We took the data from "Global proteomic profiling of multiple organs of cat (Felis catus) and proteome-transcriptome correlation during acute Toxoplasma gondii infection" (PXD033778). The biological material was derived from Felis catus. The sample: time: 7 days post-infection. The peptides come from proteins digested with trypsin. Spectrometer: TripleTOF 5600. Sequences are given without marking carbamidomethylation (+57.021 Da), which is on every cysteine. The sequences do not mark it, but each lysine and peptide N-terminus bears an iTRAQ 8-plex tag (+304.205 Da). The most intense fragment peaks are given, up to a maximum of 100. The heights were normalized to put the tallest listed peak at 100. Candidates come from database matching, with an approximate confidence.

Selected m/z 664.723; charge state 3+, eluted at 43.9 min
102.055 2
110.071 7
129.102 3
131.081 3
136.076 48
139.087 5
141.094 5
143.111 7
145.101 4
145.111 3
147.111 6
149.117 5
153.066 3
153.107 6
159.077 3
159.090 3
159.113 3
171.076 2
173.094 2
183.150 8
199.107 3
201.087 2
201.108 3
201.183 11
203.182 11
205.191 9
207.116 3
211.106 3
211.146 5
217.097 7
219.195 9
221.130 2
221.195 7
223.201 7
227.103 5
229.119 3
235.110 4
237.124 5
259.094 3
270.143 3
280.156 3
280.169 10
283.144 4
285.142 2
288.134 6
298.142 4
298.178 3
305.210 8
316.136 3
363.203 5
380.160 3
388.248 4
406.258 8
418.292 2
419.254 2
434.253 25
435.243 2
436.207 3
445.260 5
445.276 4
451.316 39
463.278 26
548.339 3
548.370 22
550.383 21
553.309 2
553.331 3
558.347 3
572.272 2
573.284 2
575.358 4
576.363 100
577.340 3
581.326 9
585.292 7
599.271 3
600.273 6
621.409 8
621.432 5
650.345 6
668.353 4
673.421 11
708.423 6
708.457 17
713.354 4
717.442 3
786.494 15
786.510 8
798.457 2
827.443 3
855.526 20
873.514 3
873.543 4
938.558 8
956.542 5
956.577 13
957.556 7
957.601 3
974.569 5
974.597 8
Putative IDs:
  TGLPLSTYFSAVK, probability 99%
PTMs: only the fixed ones
Calculated monoisotopic mass: 1991.1553 Da
Matched intensity: 52%
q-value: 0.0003
Observed mass: 1991.147 Da
Annotation: 131.081 = internal SA-CO, 136.076 = Imm-Y, 159.077 = internal SA, 183.150 = internal LP-CO, 211.146 = internal LP, 217.097 = internal FS-H2O, 235.110 = internal FS, 298.178 = internal PLS, 305.210 = whole tag, 406.258 = b1, 419.254 = y5-H2O++, 445.276 = b2-H2O, 451.316 = y1, 463.278 = b2, 548.370 = a3, 550.383 = y2, 558.347 = b3-H2O, 576.363 = b3, 621.432 = y3, 673.421 = b4, 708.457 = y4, 786.510 = b5, 855.526 = y5, 873.543 = b6, 956.577 = b7-H2O, 974.569 = b7